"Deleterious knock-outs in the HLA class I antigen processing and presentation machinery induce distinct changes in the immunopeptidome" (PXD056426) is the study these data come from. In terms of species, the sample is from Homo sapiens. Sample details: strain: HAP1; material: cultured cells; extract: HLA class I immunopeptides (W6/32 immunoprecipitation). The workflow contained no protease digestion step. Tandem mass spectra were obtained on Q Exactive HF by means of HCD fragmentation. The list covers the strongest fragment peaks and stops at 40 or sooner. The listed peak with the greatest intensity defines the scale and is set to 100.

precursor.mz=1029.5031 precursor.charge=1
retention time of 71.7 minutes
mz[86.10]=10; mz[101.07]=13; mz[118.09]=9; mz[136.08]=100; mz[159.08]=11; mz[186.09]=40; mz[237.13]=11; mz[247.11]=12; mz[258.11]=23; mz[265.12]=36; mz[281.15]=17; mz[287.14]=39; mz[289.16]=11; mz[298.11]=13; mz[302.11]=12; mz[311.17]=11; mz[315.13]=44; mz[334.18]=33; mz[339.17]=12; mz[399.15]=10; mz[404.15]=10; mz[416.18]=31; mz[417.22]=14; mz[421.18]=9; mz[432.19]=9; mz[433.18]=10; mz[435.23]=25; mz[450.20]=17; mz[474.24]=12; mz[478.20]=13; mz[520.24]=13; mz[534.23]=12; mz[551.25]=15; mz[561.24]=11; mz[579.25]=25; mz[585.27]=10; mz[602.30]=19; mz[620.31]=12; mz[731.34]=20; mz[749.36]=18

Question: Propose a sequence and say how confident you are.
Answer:
* GLYTGQEYV (confidence 99%)

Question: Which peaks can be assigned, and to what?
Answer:
y1 118.09
y2 281.15
b3 334.18
b4 435.23
b6 620.31
b7 749.36
y4-H2O 520.24
b4-H2O 417.22
b5-H2O 474.24
b6-H2O 602.30
b7-H2O 731.34
int(TGQ) 287.14
int(GQE) 315.13
int(TGQE) 416.18
int(QEY) 421.18
int(YTGQ) 450.20
int(GQEY) 478.20
immonium L/I 86.10
immonium Q 101.07
immonium Y 136.08

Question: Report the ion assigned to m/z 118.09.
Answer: m/z 118.09 is assigned as y1, that is, the last residue (V), charge 1+.

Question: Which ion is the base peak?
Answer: The annotation at m/z 136.08 is immonium Y, which stands for the immonium ion of tyrosine.

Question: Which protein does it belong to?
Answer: V-type proton ATPase 116 kDa subunit a 2 (ATP6V0A2, Q9Y487), residues 640 to 648.

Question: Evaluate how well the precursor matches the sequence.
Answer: Calculated m/z 1029.4888 implies an error of +13.9 ppm.